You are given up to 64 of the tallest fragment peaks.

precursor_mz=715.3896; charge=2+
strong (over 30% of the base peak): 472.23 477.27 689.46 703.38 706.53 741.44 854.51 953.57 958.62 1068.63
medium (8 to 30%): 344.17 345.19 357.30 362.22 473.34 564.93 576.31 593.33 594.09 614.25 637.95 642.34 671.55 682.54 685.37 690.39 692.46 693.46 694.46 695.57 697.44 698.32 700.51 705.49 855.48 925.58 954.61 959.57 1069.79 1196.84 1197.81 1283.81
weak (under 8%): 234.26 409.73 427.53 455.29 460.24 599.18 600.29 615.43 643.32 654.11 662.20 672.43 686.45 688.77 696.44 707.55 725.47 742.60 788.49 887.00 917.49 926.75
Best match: RAEDGIVLVDQSK (secure)
Modified residues: none | Chemical formula: C60H104N18O22 | Theoretical neutral mass: 1428.7573 Da | Cleavages seen: 9 of 12 | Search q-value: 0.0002 | Organism: Acidithiobacillus caldus | Observed mass: 1428.765 Da
Fragment annotation:
* 234.26 = y2
* 344.17 = y3-H2O
* 345.19 = y3-NH3 or y6++
* 357.30 = b3
* 362.22 = y3
* 455.29 = b4-NH3
* 460.24 = y4-NH3
* 472.23 = b4
* 473.34 = b4 isotope
* 477.27 = y4
* 576.31 = y5
* 642.34 = b6
* 643.32 = b6 isotope
* 689.46 = y6
* 690.39 = y6 isotope
* 706.53 = prec-H2O++
* 741.44 = b7
* 742.60 = b7 isotope
* 788.49 = y7
* 854.51 = b8
* 855.48 = b8 isotope
* 925.58 = a9
* 953.57 = b9
* 954.61 = b9 isotope
* 958.62 = y9
* 959.57 = y9 isotope
* 1068.63 = b10
* 1069.79 = b10 isotope
* 1283.81 = b12

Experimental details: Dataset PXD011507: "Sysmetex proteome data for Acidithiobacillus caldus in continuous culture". The sample is from Acidithiobacillus caldus. Experimental condition: strain: DSM 8584; genome: GCF_000175575.2; setting: axenic continuous culture, 38 °C; medium: Mackintosh basal salt medium with 5 mM potassium tetrathionate, pH 2.0. For digestion, trypsin was used. Fragmentation by CID; spectra measured on LTQ Orbitrap Elite. Fragments were measured at unit resolution, so match them within 0.5 m/z.